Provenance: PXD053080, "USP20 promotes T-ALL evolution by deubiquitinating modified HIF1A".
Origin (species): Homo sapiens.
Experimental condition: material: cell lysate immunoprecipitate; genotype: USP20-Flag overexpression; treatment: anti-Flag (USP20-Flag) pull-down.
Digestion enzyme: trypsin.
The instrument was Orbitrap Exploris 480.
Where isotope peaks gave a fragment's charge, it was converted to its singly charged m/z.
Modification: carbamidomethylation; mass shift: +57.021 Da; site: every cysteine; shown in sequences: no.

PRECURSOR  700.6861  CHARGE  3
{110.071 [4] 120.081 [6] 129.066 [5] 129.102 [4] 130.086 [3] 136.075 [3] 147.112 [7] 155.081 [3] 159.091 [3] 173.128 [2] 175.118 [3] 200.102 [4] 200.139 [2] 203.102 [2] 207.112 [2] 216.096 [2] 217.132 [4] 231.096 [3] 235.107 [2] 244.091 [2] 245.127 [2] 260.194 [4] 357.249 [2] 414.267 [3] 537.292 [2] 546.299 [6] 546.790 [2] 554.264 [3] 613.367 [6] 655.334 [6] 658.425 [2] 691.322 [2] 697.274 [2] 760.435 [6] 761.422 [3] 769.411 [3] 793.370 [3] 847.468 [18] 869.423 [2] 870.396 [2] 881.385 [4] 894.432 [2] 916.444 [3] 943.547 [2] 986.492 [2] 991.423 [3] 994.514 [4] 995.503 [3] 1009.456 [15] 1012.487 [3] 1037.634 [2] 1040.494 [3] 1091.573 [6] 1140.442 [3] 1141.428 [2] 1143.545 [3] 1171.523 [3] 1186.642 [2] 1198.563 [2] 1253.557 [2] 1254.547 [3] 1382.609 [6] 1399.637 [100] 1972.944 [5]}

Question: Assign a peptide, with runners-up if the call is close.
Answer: GAALDVHESEPFSFAQGPLK
Certainty: confident, 99%

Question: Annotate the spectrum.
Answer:
ion	m/z
immonium H	110.071
immonium F	120.081
b2	129.066
y1-H2O	129.102
y1-NH3	130.086
y1	147.112
b3	200.102
y2	260.194
y3	357.249
y4	414.267
y10-H2O^2	537.292
y10^2	546.299
y6	613.367
y7	760.435
b8	793.370
y8	847.468
y16^2	894.432
y18^2	986.492
b10	1009.456
y10	1091.573
b12	1253.557

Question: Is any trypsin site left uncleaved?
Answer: It has none.

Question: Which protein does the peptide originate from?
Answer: C-terminal-binding protein 2 (CTBP2, P56545), residues 292 to 311.